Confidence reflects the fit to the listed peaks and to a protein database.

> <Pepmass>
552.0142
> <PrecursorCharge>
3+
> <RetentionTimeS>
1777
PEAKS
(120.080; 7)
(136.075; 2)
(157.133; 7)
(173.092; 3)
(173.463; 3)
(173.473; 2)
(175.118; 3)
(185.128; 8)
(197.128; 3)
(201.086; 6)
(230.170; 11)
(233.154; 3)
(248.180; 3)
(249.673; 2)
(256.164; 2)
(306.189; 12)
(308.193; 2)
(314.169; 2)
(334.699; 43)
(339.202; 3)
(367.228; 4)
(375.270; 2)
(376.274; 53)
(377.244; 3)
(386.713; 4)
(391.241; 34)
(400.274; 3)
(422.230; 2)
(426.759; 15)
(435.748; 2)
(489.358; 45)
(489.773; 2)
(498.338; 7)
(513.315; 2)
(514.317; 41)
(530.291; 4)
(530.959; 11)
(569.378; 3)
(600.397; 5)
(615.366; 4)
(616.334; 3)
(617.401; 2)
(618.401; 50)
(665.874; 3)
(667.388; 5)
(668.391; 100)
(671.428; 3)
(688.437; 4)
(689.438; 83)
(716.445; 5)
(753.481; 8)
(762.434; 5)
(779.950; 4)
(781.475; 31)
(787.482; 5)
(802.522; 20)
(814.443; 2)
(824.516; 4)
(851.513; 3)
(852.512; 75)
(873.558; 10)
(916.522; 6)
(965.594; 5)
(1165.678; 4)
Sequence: (+229.16)-GLNPGLAIAQ(+0.98)IK(+229.16) (near certain)
Elemental formula: C70[13C]8H134N16[15N]2O20
Theoretical neutral mass: 1653.0231 Da
Error: -1.4 ppm
Explained intensity: 71%
Protein match: Succinate dehydrogenase [ubiquinone] iron-sulfur subunit, mitochondrial (CTHT_0054850, G0SBU7)
Protein positions: 271-282
Precursor neutral mass: 1653.021 Da
Peaks accounted for: 157.133 (LA-28 internal), 173.092 (AQ(+0.98)-28 internal), 185.128 (LA internal), 201.086 (AQ(+0.98) internal), 230.170 (intact tag), 256.164 (AIA internal), 314.169 (IAQ(+0.98) internal), 339.202 (PGLA internal), 376.274 (y1), 400.274 (b2), 489.358 (y2), 514.317 (b3), 618.401 (y3), 668.391 (b5), 671.428 (y4-18), 689.438 (y4), 753.481 (a6), 781.475 (b6), 802.522 (y5), 824.516 (a7), 852.512 (b7), 873.558 (y6), 965.594 (b8), 1165.678 (b10)

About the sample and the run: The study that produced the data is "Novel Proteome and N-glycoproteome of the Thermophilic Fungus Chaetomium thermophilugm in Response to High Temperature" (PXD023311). Material from Thermochaetoides thermophila was analysed. For digestion, trypsin was used. Recorded with HCD fragmentation (instrument: Q Exactive Plus).